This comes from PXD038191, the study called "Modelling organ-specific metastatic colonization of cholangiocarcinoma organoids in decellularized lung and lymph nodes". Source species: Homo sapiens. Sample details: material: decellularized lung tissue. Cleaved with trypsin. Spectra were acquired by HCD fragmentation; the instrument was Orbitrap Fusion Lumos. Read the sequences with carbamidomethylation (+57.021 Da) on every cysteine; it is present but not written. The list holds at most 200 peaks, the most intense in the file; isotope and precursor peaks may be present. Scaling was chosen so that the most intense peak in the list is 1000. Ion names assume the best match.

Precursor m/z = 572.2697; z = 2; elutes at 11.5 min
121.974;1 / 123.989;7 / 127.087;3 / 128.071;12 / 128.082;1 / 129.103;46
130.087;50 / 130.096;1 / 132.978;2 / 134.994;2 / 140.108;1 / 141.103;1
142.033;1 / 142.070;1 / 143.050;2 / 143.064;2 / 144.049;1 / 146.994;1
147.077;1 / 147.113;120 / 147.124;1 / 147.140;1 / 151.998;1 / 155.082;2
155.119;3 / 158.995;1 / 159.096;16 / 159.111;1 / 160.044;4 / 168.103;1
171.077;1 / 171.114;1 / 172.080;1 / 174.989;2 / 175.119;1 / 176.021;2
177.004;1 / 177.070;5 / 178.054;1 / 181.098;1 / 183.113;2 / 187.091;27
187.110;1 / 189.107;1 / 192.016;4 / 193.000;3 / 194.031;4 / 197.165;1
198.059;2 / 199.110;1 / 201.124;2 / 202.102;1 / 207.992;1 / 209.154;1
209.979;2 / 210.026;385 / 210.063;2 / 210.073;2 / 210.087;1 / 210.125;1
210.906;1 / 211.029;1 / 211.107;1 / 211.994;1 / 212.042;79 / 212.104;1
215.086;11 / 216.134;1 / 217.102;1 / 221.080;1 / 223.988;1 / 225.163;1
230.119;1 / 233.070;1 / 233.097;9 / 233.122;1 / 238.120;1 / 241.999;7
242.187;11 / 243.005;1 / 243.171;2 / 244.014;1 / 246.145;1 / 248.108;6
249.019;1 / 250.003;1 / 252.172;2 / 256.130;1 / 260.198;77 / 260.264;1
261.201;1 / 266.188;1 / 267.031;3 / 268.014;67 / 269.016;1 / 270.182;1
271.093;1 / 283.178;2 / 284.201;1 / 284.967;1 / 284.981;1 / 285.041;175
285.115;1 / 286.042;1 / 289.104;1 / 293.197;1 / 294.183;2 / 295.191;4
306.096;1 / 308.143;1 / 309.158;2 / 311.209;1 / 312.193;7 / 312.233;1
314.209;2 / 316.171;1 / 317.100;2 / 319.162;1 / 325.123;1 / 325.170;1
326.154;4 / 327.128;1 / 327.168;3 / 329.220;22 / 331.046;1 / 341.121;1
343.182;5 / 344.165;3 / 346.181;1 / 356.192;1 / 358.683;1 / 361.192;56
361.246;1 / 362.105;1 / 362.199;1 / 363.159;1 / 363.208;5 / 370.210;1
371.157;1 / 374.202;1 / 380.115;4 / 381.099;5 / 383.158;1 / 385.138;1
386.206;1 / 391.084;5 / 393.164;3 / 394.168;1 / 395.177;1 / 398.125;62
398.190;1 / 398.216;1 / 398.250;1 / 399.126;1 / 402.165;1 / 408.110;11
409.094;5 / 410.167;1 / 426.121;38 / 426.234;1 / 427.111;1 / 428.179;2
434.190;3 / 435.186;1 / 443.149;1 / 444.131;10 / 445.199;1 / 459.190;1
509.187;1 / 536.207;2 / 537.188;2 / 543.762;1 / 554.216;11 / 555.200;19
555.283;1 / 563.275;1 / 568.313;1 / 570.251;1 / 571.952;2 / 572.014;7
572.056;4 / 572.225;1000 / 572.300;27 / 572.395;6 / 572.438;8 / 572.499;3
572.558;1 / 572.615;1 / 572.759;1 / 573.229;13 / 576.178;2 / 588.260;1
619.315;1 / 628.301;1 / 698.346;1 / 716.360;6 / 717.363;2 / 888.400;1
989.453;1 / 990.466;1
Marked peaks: nothing assigned
Call: no peptide assigned
Observed mass: 1142.525 Da